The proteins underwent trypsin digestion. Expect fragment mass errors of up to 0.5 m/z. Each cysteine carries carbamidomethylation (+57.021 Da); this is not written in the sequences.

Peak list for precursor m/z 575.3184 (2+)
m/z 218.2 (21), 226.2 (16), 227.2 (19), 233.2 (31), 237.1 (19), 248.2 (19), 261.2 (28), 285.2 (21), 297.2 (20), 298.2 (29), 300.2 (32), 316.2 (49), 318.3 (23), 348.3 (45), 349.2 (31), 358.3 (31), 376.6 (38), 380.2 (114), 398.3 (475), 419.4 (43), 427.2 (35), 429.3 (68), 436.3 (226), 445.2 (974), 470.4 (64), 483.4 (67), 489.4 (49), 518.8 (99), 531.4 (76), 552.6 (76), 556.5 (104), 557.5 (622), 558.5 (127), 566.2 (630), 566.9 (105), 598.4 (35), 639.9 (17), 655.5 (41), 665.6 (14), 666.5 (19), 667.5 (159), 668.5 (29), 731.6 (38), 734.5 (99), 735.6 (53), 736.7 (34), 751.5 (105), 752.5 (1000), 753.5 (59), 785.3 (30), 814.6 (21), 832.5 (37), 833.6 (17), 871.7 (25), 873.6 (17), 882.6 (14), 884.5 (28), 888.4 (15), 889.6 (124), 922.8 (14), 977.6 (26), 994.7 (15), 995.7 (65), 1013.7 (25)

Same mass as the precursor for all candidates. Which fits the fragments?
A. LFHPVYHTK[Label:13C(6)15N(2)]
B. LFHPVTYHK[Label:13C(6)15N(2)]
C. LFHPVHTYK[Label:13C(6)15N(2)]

LFHPVHTYK[Label:13C(6)15N(2)], listed as C.

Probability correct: 99%
Assignments: 752.5 -> y6, 445.2 -> y7(2+), 566.2 -> prec-18(2+), 398.3 -> b3, 436.3 -> y7-18(2+), 889.6 -> y7, 380.2 -> b3-18, 556.5 -> y4, 734.5 -> y6-18, 518.8 -> y8(2+), 995.7 -> b8, 753.5 -> y6 isotope, 419.4 -> y3, 655.5 -> y5, 731.6 -> b6, 832.5 -> b7, 300.2 -> y2-18, 233.2 -> a2, 261.2 -> b2, 977.6 -> b8-18, 318.3 -> y2, 814.6 -> b7-18, 833.6 -> b7 isotope